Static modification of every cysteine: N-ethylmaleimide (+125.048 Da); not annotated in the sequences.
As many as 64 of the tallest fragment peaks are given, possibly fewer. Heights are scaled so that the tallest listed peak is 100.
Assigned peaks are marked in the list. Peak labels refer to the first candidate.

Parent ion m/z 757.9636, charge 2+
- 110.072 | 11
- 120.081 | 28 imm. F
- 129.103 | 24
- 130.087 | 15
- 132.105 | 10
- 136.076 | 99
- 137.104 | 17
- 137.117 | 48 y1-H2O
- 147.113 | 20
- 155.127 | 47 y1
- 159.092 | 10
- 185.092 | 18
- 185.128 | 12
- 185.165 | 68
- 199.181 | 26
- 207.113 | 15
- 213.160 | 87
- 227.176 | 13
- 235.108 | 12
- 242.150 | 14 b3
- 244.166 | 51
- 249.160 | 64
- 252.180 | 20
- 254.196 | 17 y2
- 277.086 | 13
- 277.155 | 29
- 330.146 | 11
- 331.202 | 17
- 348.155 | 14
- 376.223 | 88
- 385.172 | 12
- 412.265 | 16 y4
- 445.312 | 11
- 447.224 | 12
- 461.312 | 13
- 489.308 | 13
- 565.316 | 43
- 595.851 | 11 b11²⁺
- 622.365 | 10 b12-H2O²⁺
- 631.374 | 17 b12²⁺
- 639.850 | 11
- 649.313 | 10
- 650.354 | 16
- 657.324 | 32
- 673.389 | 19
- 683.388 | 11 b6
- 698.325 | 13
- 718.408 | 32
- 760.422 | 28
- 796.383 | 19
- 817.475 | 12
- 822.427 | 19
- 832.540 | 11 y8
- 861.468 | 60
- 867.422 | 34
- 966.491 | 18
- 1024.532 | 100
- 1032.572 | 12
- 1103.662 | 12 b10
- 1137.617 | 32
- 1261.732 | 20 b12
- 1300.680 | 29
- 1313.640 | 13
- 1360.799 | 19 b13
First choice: GALFQR(+10.01)PPLISAVK(+8.01)
Confidence in the match: 0.70
Precursor neutral mass: 1513.913 Da

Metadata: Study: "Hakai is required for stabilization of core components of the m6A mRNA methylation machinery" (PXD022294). The sample material stems from Drosophila melanogaster. Protease: trypsin. Data were collected with HCD fragmentation on Q Exactive Plus.